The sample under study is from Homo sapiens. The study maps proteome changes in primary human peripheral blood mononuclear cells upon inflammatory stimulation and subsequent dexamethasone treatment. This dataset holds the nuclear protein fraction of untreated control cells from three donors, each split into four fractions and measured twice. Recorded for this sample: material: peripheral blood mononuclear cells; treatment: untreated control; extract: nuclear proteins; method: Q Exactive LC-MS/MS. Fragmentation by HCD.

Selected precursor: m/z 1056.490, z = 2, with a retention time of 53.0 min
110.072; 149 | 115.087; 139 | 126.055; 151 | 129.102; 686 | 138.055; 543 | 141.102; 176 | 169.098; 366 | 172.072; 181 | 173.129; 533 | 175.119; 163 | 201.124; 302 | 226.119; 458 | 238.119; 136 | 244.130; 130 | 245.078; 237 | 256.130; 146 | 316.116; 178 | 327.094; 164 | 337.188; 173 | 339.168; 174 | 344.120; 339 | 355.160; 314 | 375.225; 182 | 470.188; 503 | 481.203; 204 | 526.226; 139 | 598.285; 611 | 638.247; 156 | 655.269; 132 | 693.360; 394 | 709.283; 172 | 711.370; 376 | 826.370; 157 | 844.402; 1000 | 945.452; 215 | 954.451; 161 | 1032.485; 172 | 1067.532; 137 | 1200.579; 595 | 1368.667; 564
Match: SLNGGDEAPAPASTPQEDKLD, high
Modifications: none; Molecular formula: C87H138N24O37; Monoisotopic mass: 2110.9655 Da; Intensity explained: 56%; Bond coverage: 7 of 20; Protein: Differentially expressed in FDCP 6 homolog (DEF6, Q9H4E7); Protein's organism: Homo sapiens; Observed mass: 2110.965 Da
Marked peaks:
y3 +KLD	375.225
y7	844.402
y8 +T	945.452
y9 +S	1032.485
y11 +PA	1200.579
y13 +PA	1368.667
b2 +SL	201.124
b4-NH3	355.160
b6-H2O	526.226
b7-H2O	655.269
a2	173.129
PAS-H2O internal	238.119
PAS internal	256.130
DEA internal	316.116
APAP internal	337.188
NGGD internal	344.120
PQED internal	470.188
PQEDK internal	598.285
PQEDKL internal	711.370